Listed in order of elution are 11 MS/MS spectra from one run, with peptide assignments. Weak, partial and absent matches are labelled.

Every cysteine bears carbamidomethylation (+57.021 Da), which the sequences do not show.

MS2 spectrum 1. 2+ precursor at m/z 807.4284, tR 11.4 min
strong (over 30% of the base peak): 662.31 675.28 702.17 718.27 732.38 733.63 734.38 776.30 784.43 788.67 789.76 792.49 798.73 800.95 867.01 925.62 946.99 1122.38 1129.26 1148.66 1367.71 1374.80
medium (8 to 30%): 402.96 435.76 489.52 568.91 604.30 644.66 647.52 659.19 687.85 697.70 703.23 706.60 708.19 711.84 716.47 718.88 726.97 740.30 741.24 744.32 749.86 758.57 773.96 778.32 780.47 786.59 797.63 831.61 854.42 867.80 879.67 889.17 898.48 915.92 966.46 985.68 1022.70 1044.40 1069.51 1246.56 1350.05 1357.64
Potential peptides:
  THGSADKVAVYHTVK via the M+1 peak (99%)
Modifications: none
Theoretical neutral mass: 1611.8369 Da
Residues the ladder does not order: T1-H2, S4-D6, K7-A9, V10-Y11, H12-K15
Marked peaks:
- 1129.26: b11
- 867.01: b9
- 568.91: b6
- 659.19: y12++
- 1044.40: y9
- 687.85: y13++
- 797.63: prec-H2O++

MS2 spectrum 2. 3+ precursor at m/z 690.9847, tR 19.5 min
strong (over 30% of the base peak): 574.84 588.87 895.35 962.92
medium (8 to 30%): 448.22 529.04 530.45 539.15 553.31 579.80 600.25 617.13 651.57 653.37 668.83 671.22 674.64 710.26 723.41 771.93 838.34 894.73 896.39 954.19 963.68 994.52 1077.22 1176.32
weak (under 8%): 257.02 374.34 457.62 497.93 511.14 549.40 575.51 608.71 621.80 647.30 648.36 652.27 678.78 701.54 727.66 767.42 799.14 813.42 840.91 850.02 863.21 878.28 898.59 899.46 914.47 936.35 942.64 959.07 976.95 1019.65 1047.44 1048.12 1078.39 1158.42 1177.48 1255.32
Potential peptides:
  AKEAEAAGADYVGDADM(diox)VQK (85%)
Modifications: dioxidation on M17
Theoretical neutral mass: 2069.9212 Da
Error: +5.4 ppm
Residues the ladder does not order: A1-K2, E3-E5, G8-D10, D16-M17, V18-Q19
Marked peaks:
- 895.35: y8
- 962.92: b19++
- 588.87: b12++
- 723.41: y6
- 617.13: b13++
- 896.39: y8 isotope
- 671.22: b7
- 674.64: b14++
- 1077.22: b11
- 1176.32: b12
- 539.15: b11++
- 994.52: y9
- 838.34: y7
- 771.93: y15++
- 653.37: b7-H2O
- 600.25: b6
- 710.26: b15++ or b8-H2O
- 529.04: b5
- 530.45: b11-H2O++
- 448.22: y8++
- 914.47: b10
- 652.27: y5
- 1078.39: b11 isotope
- 374.34: y3
- 878.28: y8-NH3
- 511.14: b5-H2O
- 257.02: y2-H2O
- 457.62: b10++
- 1177.48: b12 isotope
- 936.35: y18++

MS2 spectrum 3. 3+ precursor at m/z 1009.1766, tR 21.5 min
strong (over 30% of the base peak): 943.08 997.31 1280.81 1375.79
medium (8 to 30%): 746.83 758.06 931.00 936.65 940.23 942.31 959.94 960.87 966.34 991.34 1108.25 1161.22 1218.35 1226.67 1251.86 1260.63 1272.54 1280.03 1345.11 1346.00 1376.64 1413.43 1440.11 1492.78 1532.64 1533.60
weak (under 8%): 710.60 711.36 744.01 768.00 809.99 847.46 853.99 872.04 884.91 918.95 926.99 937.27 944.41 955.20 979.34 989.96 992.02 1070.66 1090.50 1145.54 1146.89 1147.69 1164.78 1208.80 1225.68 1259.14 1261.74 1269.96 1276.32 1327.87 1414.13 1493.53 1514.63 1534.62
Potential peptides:
  AQHEGSSIHENQTIPHLHYSALSPDKK via the M+1 peak (95%)
Modifications: none
Theoretical neutral mass: 3023.4849 Da
Residues the ladder does not order: A1-Q2, H9-I14, P15-L17, H18-Y19, S20-D25
Marked peaks:
- 1375.79: b25++
- 1260.63: b23-H2O++
- 746.83: y13++
- 1280.03: y23++
- 1413.43: y25++
- 1532.64: b14
- 1108.25: y19++
- 1533.60: b14 isotope
- 1345.11: y24++
- 1440.11: b26++
- 940.23: b17++
- 1492.78: y13
- 1251.86: y22++
- 1090.50: b19++
- 1164.78: y20++
- 1514.63: b14-H2O
- 1145.54: y10

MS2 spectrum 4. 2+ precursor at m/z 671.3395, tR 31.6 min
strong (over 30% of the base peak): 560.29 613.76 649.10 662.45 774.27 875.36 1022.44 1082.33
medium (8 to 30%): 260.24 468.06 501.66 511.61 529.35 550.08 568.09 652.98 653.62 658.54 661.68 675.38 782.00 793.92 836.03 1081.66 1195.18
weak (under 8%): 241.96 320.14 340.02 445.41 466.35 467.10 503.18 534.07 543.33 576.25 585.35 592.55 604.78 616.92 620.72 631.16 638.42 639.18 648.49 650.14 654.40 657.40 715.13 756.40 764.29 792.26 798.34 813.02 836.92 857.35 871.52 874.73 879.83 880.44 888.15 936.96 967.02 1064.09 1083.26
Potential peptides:
  DGFFTVN(deam)GKDIK (99%)
Modifications: deamidation on N7
Theoretical neutral mass: 1340.6612 Da
Error: +2.4 ppm
Residues the ladder does not order: K9-D10, I11-K12
Marked peaks:
- 1082.33: b10
- 875.36: y8
- 662.45: prec-H2O++
- 613.76: y11++
- 774.27: y7
- 560.29: y5
- 649.10: b6-H2O
- 1022.44: y9
- 675.38: y6
- 782.00: b7
- 260.24: y2
- 568.09: b5
- 550.08: b5-H2O
- 511.61: y9++
- 764.29: b7-H2O
- 650.14: b6-H2O isotope
- 585.35: y10++
- 320.14: b3
- 857.35: y8-H2O
- 543.33: y5-NH3
- 467.10: b4
- 1083.26: b10 isotope
- 503.18: y4
- 639.18: a6
- 756.40: y7-H2O

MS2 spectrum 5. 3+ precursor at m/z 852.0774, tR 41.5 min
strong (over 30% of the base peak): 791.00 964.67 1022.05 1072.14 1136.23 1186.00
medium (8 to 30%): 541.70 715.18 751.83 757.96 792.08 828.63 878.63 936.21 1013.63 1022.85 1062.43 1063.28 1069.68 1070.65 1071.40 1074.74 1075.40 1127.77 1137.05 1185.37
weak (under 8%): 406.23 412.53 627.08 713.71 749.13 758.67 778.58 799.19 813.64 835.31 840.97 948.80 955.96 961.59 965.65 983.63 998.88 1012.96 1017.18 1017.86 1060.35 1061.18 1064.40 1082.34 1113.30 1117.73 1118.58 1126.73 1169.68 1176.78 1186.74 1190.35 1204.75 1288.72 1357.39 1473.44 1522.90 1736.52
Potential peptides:
  ALVEVDGDMEKAVDYLREN(deam)GMAK (95%)
Modifications: deamidation on N19
Theoretical neutral mass: 2553.2091 Da
Error: +0.5 ppm
Residues the ladder does not order: M9-D14, Y15-N19, G20-A22
Marked peaks:
- 791.00: y21+++
- 1136.23: y20++
- 1022.05: y18++
- 964.67: y17++
- 1186.00: y21++
- 757.96: y20+++
- 1071.40: y19++
- 1075.40: b19++
- 828.63: y22+++
- 751.83: y20-H2O+++
- 878.63: y15++
- 1062.43: y19-H2O++
- 541.70: y9++
- 936.21: y16++
- 406.23: y4
- 1012.96: y18-H2O++
- 1204.75: b22++
- 1082.34: y9
- 799.19: b8

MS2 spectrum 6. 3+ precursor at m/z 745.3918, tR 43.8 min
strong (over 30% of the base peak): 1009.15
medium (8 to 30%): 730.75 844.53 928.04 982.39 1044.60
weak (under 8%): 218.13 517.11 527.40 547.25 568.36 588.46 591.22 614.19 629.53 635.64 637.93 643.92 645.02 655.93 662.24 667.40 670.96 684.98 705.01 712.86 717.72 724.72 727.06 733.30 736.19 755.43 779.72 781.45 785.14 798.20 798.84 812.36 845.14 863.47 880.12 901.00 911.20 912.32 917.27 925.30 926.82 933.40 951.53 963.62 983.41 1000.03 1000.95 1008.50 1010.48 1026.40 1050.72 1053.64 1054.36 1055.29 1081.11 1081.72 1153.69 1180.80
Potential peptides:
  RIQEVEGIEVVAINDLTDAK and a sodium ion in place of a proton (+21.982 Da), position not fixed by the fragments (90%)
Marked peaks:
- 1009.15: b18++
- 1044.60: b19++
- 844.53: b15++
- 982.39: y9
- 1054.36: b9
- 925.30: b8
- 527.40: b4
- 812.36: b7
- 911.20: y8
- 1055.29: b9 isotope
- 901.00: b16++
- 1153.69: b10
- 755.43: b6
- 218.13: y2
- 547.25: y5
- 798.20: y7
- 983.41: y9 isotope
- 912.32: y8 isotope

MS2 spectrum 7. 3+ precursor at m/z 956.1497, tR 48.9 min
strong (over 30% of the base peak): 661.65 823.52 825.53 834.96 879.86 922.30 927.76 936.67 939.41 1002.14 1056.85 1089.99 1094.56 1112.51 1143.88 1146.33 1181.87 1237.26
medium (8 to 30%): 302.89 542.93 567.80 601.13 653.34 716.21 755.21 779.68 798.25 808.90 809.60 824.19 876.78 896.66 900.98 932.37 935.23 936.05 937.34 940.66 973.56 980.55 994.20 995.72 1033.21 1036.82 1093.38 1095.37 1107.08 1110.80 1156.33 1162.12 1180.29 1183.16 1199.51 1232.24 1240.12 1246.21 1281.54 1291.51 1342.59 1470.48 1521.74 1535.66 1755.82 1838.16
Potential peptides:
  IGN(deam)GYFGVIAGPCSVEGEEQIISIAQR via the M+1 peak (35%)
  LYCDEQSSKFINGVLSNLIPKTENP (10%)
Marked peaks (top candidate):
- 1089.99: b21++
- 936.67: y17++
- 1146.33: b22++
- 922.30: b9
- 653.34: b6
- 1107.08: y21++
- 809.60: b8

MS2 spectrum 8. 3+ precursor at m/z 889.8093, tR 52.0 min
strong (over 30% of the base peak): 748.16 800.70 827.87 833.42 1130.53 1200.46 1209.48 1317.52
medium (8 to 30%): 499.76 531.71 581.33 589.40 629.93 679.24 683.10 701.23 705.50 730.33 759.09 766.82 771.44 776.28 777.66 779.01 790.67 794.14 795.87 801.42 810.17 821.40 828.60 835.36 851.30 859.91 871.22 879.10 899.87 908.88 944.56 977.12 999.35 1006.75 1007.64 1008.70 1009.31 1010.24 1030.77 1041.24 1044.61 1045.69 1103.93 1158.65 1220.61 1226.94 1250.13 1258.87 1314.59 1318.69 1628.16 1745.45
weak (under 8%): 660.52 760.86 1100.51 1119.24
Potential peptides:
  LKEYIIALGKELSGETAAAETAASVM via the M+1 peak (75%)
Marked peaks:
- 833.42: y17++
- 1130.53: b22++
- 1209.48: b24++
- 1250.13: b25-H2O++
- 1258.87: b11
- 944.56: b8 or b18++
- 1044.61: b20++
- 908.88: b17++
- 629.93: b11++

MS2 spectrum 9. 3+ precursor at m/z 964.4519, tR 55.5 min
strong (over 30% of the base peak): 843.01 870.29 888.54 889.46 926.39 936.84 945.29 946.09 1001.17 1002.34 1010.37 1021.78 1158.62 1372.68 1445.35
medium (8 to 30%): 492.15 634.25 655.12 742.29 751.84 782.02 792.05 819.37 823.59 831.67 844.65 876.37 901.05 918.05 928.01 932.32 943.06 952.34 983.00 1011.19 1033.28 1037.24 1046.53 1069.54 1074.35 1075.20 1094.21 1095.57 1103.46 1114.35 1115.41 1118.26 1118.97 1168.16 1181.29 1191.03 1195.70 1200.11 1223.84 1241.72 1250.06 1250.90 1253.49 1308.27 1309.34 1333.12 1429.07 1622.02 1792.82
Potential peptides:
  MIQALQNFWADQGCLLMQSYDTEK via the M+1 peak (90%)
Modifications: only the fixed ones
Theoretical neutral mass: 2889.3136 Da
Residues the ladder does not order: M1-A4, L5-Q6, F8-A10, D11-L15, D21-T22
Marked peaks:
- 945.29: b16++
- 1372.68: b23++
- 870.29: y7
- 888.54: b15++
- 1001.17: y8
- 1075.20: b18++
- 1103.46: y18++
- 1223.84: y20++
- 1200.11: b20++
- 1118.26: b19++
- 1046.53: y17++
- 1115.41: b9-NH3
- 1308.27: b22++
- 1191.03: b20-H2O++
- 655.12: y5
- 844.65: y14++
- 1114.35: y9
- 742.29: y6
- 492.15: y4

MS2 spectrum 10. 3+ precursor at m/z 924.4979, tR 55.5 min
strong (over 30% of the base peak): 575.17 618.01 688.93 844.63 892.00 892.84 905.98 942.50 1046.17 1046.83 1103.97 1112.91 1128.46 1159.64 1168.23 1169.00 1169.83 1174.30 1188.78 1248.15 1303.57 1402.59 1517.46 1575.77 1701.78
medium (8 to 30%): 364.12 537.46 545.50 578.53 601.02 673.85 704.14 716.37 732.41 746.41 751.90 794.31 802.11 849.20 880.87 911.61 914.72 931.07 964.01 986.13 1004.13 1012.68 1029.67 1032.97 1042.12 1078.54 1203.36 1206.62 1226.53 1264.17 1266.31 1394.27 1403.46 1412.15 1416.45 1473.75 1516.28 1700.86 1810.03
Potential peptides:
  KFGDDPAIVGGIALLDDMPVTVIGTQK via the M+1 peak (90%)
Modifications: none
Theoretical neutral mass: 2769.4623 Da
Residues the ladder does not order: K1-F2, G3-I8, G10-L15, P19-V20, T21-V22, G24-K27
Marked peaks:
- 1169.83: b23++
- 1248.15: y25++
- 942.50: y9
- 1303.57: y12
- 1188.78: y11
- 1112.91: b22++
- 844.63: b8
- 1004.13: b20-H2O++
- 537.46: y10++
- 1810.03: y18-H2O
- 1029.67: a11
- 746.41: y7
- 914.72: y18++

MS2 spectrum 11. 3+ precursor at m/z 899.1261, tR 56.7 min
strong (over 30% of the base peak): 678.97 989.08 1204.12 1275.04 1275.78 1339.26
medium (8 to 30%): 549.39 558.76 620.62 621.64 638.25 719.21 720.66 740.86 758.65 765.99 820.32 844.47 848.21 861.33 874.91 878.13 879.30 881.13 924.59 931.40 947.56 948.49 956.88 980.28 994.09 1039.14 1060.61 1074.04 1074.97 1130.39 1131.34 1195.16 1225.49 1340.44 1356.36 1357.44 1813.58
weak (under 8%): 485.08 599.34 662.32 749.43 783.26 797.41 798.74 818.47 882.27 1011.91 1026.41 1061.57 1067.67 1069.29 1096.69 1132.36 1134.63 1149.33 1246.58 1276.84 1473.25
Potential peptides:
  MKIAVDAM(diox)GGDFAPQAIVEGILM(ox)AAK (20%)
  M(diox)KIAVDAMGGDFAPQAIVEGILM(ox)AAK (15%)
The fragments leave the site open.
Marked peaks (top candidate):
- 989.08: b19++
- 678.97: y13++
- 1275.04: b25++
- 1204.12: b23++
- 1339.26: b13
- 848.21: y8
- 1130.39: b22++
- 719.21: y7
- 874.91: b17++
- 1356.36: y13
- 1357.44: y13 isotope
- 1340.44: b13 isotope
- 924.59: b18++
- 1060.61: y10
- 980.28: b19-NH3++ or b19-H2O++
- 1074.04: b21++
- 783.26: b15++
- 1061.57: y10 isotope
- 662.32: y6
- 818.47: b16++

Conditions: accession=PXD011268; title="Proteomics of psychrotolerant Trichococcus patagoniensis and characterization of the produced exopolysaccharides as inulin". Biological source: Trichococcus patagoniensis. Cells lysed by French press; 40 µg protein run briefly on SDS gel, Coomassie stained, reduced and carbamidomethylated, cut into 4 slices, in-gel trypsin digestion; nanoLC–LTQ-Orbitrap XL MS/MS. Recorded for this sample: strain: DSM 18806T; material: cells; treatment: growth at 30 °C; extract: French press lysate, in-gel tryptic digest; fraction: gel slice c. Digestion of the proteins employed trypsin. Peptide fragmentation: CID. MS2 resolution: low (0.5 m/z tolerance).